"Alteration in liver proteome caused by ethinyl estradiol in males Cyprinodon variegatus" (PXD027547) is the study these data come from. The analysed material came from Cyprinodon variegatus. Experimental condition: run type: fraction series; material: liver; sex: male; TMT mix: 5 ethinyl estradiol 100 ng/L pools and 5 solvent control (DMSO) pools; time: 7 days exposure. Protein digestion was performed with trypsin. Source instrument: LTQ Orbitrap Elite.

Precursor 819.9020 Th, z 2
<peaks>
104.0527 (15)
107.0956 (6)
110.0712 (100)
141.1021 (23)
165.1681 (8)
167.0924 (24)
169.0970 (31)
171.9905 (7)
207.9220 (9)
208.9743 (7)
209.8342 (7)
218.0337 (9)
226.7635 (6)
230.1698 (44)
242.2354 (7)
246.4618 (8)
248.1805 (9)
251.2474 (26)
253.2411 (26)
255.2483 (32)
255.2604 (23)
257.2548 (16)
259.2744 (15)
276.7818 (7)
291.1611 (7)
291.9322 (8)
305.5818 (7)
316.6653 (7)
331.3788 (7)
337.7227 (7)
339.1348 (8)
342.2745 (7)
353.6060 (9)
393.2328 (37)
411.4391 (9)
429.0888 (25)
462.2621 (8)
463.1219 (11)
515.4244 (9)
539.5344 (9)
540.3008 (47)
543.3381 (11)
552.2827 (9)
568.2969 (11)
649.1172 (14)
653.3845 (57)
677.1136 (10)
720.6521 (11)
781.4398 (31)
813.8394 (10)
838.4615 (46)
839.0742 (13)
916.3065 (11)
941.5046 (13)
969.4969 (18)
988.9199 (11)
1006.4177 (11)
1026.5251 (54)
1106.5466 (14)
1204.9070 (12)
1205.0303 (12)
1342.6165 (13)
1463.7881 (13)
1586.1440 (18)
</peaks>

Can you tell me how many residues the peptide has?
13 amino acid residues.

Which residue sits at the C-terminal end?
S, that is, serine.

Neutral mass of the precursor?
M = (m/z − 1.00728) × 2 = 1637.789 Da.

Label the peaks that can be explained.
104.0527: Imm-M, 110.0712: Imm-H, 230.1698: intact tag, 393.2328: b1, 540.3008: b2, 653.3845: b3, 781.4398: b4, 838.4615: b5, 941.5046: a6, 969.4969: b6, 1026.5251: b7

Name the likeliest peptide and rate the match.
[TMT6plex]-YFIQGMGHMPAAS [0.98]

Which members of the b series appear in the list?
b1, b2, b3, b4, b5, b6 and b7.

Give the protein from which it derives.
N-myc downstream regulated 1a (A0A3Q2E1Z3), residues 304 to 316 (other genes whose proteins hold it: 2).